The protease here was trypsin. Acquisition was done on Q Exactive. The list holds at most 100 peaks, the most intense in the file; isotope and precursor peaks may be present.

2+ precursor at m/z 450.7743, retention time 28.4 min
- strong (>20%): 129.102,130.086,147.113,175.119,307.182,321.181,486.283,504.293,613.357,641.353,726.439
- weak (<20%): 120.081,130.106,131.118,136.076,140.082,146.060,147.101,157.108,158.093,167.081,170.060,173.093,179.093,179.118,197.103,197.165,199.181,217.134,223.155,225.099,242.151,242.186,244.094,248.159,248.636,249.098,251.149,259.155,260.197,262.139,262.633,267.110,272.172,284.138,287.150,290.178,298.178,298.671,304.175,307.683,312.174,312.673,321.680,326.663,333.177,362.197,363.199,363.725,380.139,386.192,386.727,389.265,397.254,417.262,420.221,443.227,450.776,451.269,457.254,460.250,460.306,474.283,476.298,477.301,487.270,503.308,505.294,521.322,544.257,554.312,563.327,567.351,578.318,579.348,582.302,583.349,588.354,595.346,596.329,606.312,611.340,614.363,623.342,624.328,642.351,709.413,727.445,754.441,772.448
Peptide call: RFISHIK
Reliability: 99%
Modified residues: none
Molecular formula: C42H69N13O9
Intensity explained: 69%
Backbone bonds with an ion: 5 of 6
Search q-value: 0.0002
Precursor neutral mass: 899.534 Da
Residues whose order the peaks leave open: R1-F2
Peaks accounted for: y1 at 147.113; y2 at 260.197; y3 at 397.254; b2 at 304.175; b3 at 417.262; b4 at 504.293; b5 at 641.353; b5^2+ at 321.181; b6 at 754.441; y1-18 at 129.102; y1-17 at 130.086; y2-18 at 242.186; b2-17 at 287.150; b4-18 at 486.283; b4-17 at 487.270; b5-18 at 623.342; b5-17 at 624.328; b5-18^2+ at 312.174; a3 at 389.265; a4 at 476.298; a5 at 613.357; a6 at 726.439; precursor^2+ at 450.776; int. SH-28 at 197.103; int. HI-28 at 223.155; int. SH at 225.099; int. HI at 251.149; int. ISHI at 451.269; imm F at 120.081; y1-18 13C at 130.106; b5-18^2+ 13C at 312.673; b5^2+ 13C at 321.680; a4 13C at 477.301; b4 13C at 505.294; a5 13C at 614.363; b5 13C at 642.351; a6 13C at 727.445